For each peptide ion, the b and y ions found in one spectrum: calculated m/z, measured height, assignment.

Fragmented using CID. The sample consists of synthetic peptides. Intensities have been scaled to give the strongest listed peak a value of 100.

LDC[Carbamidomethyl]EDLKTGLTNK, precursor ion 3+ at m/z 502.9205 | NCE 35
147.113	2	y1
181.605	1	y3(2+)
229.118	14	b2
261.156	4	y2
317.182	3	y6(2+)
362.203	2	y3
381.229	3	y7(2+)
389.149	6	b3
437.702	43	b7(2+)
437.771	43	y8(2+)
475.287	12	y4
488.226	4	b8(2+)
495.285	7	y9(2+)
516.737	2	b9(2+)
518.192	5	b4
532.309	7	y5
559.806	9	y10(2+)
633.218	36	b5
633.357	36	y6
639.822	100	y11(2+)
680.824	10	b12(2+)
697.335	66	y12(2+)
746.303	3	b6
761.452	2	y7
874.398	2	b7
874.536	2	y8
975.445	1	b8
1032.467	1	b9
1118.605	1	y10

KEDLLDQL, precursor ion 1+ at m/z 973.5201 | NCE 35
373.172	5	b3
375.187	1	y3
486.256	8	b4
488.271	2	y4
599.340	29	b5
601.356	7	y5
714.367	100	b6
716.383	3	y6
842.425	38	b7
845.425	3	y7

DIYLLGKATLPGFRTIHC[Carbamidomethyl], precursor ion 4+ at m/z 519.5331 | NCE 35
179.048	1	y1
215.099	1	y3(2+)
229.118	9	b2
229.452	9	y5(3+)
278.474	1	y6(3+)
297.482	1	y7(3+)
316.107	1	y2
329.832	3	y8(3+)
343.674	1	y5(2+)
367.527	1	y9(3+)
392.182	2	b3
401.210	1	y10(3+)
402.237	1	b7(2+)
417.208	1	y6(2+)
424.889	1	y11(3+)
429.191	1	y3
437.755	1	b8(2+)
445.719	1	y7(2+)
486.594	6	y13(3+)
505.266	2	b4
524.289	3	y14(3+)
530.239	1	y4
544.821	1	b10(2+)
549.647	1	b15(3+)
550.787	1	y9(2+)
587.342	1	b16(3+)
593.348	1	b11(2+)
601.311	3	y10(2+)
616.338	100	y16(3+)
633.028	1	b17(3+)
636.830	4	y11(2+)
654.033	1	y17(3+)
675.371	1	b6
686.340	1	y5
695.392	1	b13(2+)
700.877	1	y12(2+)
729.388	1	y13(2+)
773.443	1	b14(2+)
785.930	1	y14(2+)
803.466	1	b7
833.409	1	y6
842.472	1	y15(2+)
874.503	1	b8
880.509	1	b16(2+)
890.430	1	y7
949.038	1	b17(2+)
975.551	1	b9
987.483	1	y8
1088.635	1	b10

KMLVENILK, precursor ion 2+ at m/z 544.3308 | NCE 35
244.166	1	y4(2+)
260.143	13	b2
260.197	13	y2
301.173	1	b5(2+)
358.194	1	b6(2+)
358.221	1	y6(2+)
373.227	8	b3
373.281	8	y3
414.736	2	b7(2+)
414.763	2	y7(2+)
471.278	1	b8(2+)
472.295	12	b4
480.283	2	y8(2+)
487.324	13	y4
601.338	5	b5
616.366	21	y5
715.381	41	b6
715.435	41	y6
828.465	100	b7
828.519	100	y7
941.549	21	b8
959.559	91	y8

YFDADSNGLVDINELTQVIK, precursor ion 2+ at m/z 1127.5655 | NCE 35
359.265	2	y3
426.166	3	b3
487.324	4	y4
497.203	1	b4
588.372	10	y5
612.230	7	b5
636.364	1	y11(2+)
699.262	3	b6
701.456	10	y6
721.417	1	y13(2+)
778.438	3	y14(2+)
813.305	4	b7
830.498	9	y7
870.326	2	b8
879.468	2	y16(2+)
914.986	4	y17(2+)
944.541	41	y8
972.500	3	y18(2+)
983.411	14	b9
1057.625	21	y9
1082.479	26	b10
1172.652	100	y10
1197.506	7	b11
1271.721	61	y11
1310.590	11	b12
1384.805	12	y12
1424.633	4	b13
1441.826	25	y13
1553.675	3	b14
1555.869	12	y14
1642.901	12	y15
1666.760	3	b15
1757.928	6	y16
1767.807	2	b16
1828.965	1	y17
1895.866	2	b17
1943.992	1	y18
1994.934	3	b18

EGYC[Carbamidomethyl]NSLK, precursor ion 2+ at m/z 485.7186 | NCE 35
147.113	22	y1
187.071	2	b2
231.140	1	y4(2+)
260.197	14	y2
311.155	4	y5(2+)
347.229	44	y3
350.135	6	b3
392.687	41	y6(2+)
421.197	4	y7(2+)
461.272	100	y4
510.165	2	b4
621.302	40	y5
624.208	2	b5
711.240	1	b6
784.366	7	y6
824.324	3	b7
841.387	2	y7

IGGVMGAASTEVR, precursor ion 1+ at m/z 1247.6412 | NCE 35
403.230	10	y3
504.278	10	y4
515.265	3	b6
586.302	18	b7
591.310	22	y5
657.339	25	b8
662.347	26	y6
733.384	19	y7
744.371	15	b9
790.405	48	y8
845.419	4	b10
921.446	49	y9
974.461	9	b11
1020.514	19	y10
1073.530	27	b12
1077.536	100	y11
1134.557	12	y12